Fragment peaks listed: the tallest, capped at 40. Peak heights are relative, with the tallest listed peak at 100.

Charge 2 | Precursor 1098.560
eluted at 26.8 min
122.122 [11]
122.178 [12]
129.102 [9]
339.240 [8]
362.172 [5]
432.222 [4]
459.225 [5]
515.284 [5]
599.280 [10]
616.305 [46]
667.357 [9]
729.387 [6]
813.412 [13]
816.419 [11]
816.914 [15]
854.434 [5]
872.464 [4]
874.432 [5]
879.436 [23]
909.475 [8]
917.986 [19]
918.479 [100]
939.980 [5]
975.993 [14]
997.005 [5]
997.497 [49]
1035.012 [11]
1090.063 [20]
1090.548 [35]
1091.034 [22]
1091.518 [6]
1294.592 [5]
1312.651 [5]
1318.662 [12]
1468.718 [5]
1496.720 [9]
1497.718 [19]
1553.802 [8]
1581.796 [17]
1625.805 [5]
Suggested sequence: FVDPIKGQYFENRSPVDGK
Chance of being right: 90%
Chemical formula: C100H150N26O30
Theoretical neutral mass: 2195.1011 Da
Share of listed intensity explained: 16%
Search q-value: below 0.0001
Organism: Cellulophaga lytica
Measured neutral mass: 2195.105 Da
Order not shown by the fragments: F1-D3, I5-K6, G7-E11, N12-S14, P15-D17, G18-K19
What each peak is: 1090.06 p-NH3++; 917.99 y16++; 129.10 y1-H2O; 1496.72 y13; 909.48 y16-NH3++; 362.17 b3; 459.23 b4; 515.28 y5; 1294.59 y11-NH3; 997.01 b17++; 872.46 y8

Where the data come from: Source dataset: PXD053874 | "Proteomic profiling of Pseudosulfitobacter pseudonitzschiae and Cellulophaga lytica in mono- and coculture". The study's record names Cellulophaga lytica and Pseudosulfitobacter pseudonitzschiae. Sample details: material: cells from agar colonies; medium: RMAR agar (1.2% agar). Digest: trypsin. MS instrument: Orbitrap Exploris 480 | fragmentation: HCD.